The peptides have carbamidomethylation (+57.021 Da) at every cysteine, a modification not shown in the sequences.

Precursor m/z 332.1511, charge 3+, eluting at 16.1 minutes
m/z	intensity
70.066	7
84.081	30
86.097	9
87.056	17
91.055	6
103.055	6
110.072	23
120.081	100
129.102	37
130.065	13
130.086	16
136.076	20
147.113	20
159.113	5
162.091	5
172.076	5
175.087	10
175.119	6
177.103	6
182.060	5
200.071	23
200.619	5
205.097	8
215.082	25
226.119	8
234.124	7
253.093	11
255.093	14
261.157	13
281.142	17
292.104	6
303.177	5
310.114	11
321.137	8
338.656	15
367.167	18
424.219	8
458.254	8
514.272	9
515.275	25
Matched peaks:
* 84.081 = imm K-NH3
* 87.056 = a1
* 110.072 = imm H
* 120.081 = imm F
* 129.102 = y1-H2O
* 130.086 = y1-NH3
* 136.076 = imm Y
* 147.113 = y1
* 177.103 = internal-FG-CO
* 205.097 = internal-FG
* 234.124 = a2
* 253.093 = internal-DH
* 261.157 = y2
* 281.142 = y4++
* 310.114 = internal-GDH
* 338.656 = y5++
* 367.167 = y6++
* 424.219 = y3
Peptide: NFGDHYNK
Match probability: 0.99
Elemental formula: C44H59N13O14
Error: +1.0 ppm
Intensity explained: 64%
Bond coverage: 6 of 7
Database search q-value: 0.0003
Neutral mass: 993.431 Da
Order not shown by the fragments: N1-F2

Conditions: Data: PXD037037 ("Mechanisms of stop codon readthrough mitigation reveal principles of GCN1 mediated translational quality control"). The study's record names Caenorhabditis elegans and Homo sapiens. The peptides come from proteins digested with trypsin. Recorded with HCD fragmentation (instrument: Q Exactive HF).